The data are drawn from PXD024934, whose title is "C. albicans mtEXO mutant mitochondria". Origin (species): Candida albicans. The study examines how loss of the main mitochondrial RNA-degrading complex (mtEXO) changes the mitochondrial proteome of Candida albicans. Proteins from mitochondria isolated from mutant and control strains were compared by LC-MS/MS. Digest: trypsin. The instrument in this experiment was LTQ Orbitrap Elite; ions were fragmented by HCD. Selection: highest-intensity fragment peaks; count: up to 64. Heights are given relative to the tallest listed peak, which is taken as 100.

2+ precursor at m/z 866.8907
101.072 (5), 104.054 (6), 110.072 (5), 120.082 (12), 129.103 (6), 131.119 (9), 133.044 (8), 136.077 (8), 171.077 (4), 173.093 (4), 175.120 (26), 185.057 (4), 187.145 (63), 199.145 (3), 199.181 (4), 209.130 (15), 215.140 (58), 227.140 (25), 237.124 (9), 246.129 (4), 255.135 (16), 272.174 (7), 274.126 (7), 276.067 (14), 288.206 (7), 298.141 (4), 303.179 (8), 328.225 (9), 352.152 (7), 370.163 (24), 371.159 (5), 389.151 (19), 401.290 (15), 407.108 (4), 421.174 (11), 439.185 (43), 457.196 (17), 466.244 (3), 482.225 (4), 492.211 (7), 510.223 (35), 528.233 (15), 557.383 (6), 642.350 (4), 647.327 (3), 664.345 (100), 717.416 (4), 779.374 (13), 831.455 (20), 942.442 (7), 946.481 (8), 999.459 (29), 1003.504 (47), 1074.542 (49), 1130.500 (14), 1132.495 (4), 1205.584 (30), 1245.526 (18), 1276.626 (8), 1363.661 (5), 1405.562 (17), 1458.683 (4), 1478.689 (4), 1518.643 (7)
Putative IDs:
1. TLLC[Carbamidomethyl]DMGYDPTYGAR (firm, 99%)
Mods: carbamidomethylation on C4; Theoretical neutral mass: 1731.7596 Da; Error: +4.2 ppm; Protein match: Heat shock protein 78, mitochondrial (HSP78, Q96UX5); Observed mass: 1731.767 Da; Residues the ladder does not order: T1-L2, P10-T11, G13-A14
Annotation: 104.054 [immonium M], 133.044 [immonium C(cam)], 136.077 [immonium Y], 175.120 [y1], 187.145 [a2], 215.140 [b2], 246.129 [internal-LC[Carbamidomethyl]-CO], 274.126 [internal-LC[Carbamidomethyl]], 276.067 [internal-C[Carbamidomethyl]D], 303.179 [y3], 328.225 [b3], 389.151 [internal-LC[Carbamidomethyl]D], 407.108 [internal-C[Carbamidomethyl]DM], 466.244 [y4], 664.345 [y6], 779.374 [y7], 942.442 [y8], 999.459 [y9], 1130.500 [y10], 1245.526 [y11], 1405.562 [y12], 1518.643 [y13]